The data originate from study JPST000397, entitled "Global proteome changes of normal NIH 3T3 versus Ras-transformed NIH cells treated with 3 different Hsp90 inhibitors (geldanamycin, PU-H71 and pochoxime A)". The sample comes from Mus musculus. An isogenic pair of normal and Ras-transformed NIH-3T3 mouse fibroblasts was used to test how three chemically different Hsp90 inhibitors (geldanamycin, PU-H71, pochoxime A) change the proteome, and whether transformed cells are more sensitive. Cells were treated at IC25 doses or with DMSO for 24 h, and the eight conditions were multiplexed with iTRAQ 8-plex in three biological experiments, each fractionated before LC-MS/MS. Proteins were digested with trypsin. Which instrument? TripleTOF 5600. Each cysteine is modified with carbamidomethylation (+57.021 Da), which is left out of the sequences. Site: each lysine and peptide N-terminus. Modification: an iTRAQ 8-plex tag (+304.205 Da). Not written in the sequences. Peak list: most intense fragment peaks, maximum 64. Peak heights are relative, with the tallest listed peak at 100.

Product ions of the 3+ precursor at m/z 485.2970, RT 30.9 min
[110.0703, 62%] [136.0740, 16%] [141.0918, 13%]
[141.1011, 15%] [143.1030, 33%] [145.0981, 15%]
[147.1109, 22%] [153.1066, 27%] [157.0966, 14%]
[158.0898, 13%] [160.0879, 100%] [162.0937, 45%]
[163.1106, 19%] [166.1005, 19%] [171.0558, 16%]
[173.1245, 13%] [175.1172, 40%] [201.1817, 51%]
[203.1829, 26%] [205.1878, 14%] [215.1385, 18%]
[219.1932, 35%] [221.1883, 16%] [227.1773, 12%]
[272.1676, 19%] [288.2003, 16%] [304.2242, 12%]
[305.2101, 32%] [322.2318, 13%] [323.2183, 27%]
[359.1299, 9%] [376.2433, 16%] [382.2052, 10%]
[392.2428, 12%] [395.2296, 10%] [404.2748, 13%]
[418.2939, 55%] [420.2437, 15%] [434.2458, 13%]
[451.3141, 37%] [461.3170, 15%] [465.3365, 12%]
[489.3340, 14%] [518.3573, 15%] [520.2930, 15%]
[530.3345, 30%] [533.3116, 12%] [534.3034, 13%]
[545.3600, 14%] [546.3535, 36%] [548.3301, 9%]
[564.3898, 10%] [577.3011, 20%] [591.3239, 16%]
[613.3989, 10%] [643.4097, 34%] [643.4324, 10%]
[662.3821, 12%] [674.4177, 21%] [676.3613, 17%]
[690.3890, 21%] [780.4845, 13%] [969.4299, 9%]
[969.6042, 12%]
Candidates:
1. LQQHLLEIR (99%)
Modifications: only the fixed ones
Molecular formula: C58[13C]7H112N19[15N]O17
Monoisotopic mass: 1452.8720 Da
Mass error: -1.9 ppm
Matched intensity: 27%
Cleavages seen: 7 of 8
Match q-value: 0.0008
Species: Mus musculus
Order not shown by the fragments: L6-E7
What each peak is:
175.12 → y1 +R
288.20 → y2 +I
530.33 → y4 +LE
643.41 → y5 +L
780.48 → y6 +H
418.29 → b1 +L
546.35 → b2 +Q
674.42 → b3 +Q
158.09 → y1-17
518.36 → a2
110.07 → H immonium
305.21 → cleaved tag